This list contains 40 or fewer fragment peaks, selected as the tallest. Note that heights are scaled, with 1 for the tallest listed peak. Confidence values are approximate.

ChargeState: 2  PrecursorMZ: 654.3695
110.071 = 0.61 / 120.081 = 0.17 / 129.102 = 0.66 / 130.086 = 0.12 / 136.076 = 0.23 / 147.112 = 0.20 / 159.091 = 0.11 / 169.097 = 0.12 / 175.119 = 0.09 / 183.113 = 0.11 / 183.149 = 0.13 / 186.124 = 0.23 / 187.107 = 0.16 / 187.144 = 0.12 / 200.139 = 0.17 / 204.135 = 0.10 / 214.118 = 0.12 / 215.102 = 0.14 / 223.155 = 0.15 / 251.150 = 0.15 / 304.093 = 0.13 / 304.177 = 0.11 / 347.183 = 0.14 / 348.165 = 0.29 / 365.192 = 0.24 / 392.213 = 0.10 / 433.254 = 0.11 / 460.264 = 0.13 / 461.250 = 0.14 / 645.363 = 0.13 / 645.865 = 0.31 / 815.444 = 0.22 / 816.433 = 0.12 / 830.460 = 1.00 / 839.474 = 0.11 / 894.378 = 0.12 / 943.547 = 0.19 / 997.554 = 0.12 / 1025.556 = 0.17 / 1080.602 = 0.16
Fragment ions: 147.112: y1 +K | 204.135: y2 +G | 392.213: y4 +ST | 830.460: y8 | 943.547: y9 +I | 1080.602: y10 +H | 365.192: b3 +QVH | 129.102: y1-H2O | 130.086: y1-NH3 | 186.124: y2-H2O | 187.107: y2-NH3 | 347.183: b3-H2O | 348.165: b3-NH3 | 460.264: b4-H2O | 461.250: b4-NH3 | 200.139: a2 | 645.363: p-H2O(2+) | 223.155: internal HI-CO | 251.150: internal HI | 110.071: imm H
Best match: QVHIPEVLSTGK
ID confidence: 0.99
Molecular formula: C58H98N16O18
Monoisotopic mass: 1306.7245 Da
Error: -0.0 ppm
Explained intensity: 64%
Bonds covered: 6 of 11
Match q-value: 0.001

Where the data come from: Source species: Maribacter sp. MAR_2009_72. Sample conditions: strain: MAR_2009_72 (DSM 29384); material: cells; medium: HaHa_100V with 0.3 g/L casamino acids; treatment: galactose; dose: 2 g/L; time: harvest at OD600 0.25. Cleaved with trypsin. Setup: Q Exactive HF, HCD.